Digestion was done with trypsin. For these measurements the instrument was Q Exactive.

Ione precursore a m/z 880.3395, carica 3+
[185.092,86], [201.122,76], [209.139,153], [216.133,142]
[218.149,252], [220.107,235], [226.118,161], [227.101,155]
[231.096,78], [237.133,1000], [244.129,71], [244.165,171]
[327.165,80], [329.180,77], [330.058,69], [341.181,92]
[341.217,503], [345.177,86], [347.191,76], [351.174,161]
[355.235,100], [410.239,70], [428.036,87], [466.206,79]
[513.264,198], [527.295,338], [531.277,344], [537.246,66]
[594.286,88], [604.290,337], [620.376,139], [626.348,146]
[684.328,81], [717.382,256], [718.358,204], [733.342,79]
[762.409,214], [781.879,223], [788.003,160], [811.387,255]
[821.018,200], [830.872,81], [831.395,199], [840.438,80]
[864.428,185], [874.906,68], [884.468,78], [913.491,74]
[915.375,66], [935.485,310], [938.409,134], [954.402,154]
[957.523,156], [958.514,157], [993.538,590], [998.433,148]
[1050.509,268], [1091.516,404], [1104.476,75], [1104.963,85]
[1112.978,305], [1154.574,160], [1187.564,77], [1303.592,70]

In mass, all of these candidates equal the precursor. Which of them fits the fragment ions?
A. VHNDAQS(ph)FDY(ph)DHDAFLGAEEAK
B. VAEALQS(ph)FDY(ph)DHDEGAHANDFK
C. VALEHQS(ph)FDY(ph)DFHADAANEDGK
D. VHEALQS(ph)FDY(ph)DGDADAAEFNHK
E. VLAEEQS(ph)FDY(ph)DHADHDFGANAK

A fits best. Matched b and y ion counts: 12 for A, 1 for B, 0 for C, 1 for D and 1 for E.

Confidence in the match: 0.99
Annotated peaks: y2 218.149 | y3 347.191 | y6 604.290 | y7 717.382 | y9 935.485 | y10 1050.509 | y11 1187.564 | y11(2+) 594.286 | b2 237.133 | b3 351.174 | b4 466.206 | b5 537.246 | y2-17 201.122 | y3-18 329.180 | a2 209.139